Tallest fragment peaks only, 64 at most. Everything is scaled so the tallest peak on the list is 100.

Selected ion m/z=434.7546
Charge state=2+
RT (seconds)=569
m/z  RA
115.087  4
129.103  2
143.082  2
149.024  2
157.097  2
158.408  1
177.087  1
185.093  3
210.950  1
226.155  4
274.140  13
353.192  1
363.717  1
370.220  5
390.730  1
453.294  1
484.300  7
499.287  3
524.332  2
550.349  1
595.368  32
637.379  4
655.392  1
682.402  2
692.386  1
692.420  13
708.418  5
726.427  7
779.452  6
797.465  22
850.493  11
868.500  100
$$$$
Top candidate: AAARPKPSA, probability 99%
PTMs: none
Calculated monoisotopic mass: 867.4926 Da
Share of listed intensity explained: 88%
Bonds covered: 7 of 8
From protein: Uncharacterized protein C15orf61 (C15orf61, A6NNL5)
Neutral mass: 867.495 Da
Stretches of unproven order: P5-K6
Marked peaks: 177.09: y2 +SA; 274.14: y3 +P; 499.29: y5 +PK; 655.39: y6 +R; 726.43: y7 +A; 363.72: y7 2+; 797.47: y8 +A; 143.08: b2 +AA; 370.22: b4 +AR; 595.37: b6 +PK; 692.42: b7 +P; 779.45: b8 +S; 637.38: y6-H2O; 708.42: y7-H2O; 353.19: b4-NH3; 115.09: a2; 868.50: prec; 157.10: PS-CO internal; 185.09: PS internal; 226.16: PK internal; 453.29: ARPK internal

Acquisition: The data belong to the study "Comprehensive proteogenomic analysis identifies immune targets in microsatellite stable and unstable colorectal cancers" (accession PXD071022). The specimen is from Homo sapiens. Sample details: material: primary tumor tissue (colon); clinical group: colorectal signet ring cell carcinoma; extract: HLA class I peptides (W6/32 immunoprecipitation). No protease was added before measurement. Tandem mass spectra were obtained on Orbitrap Ascend.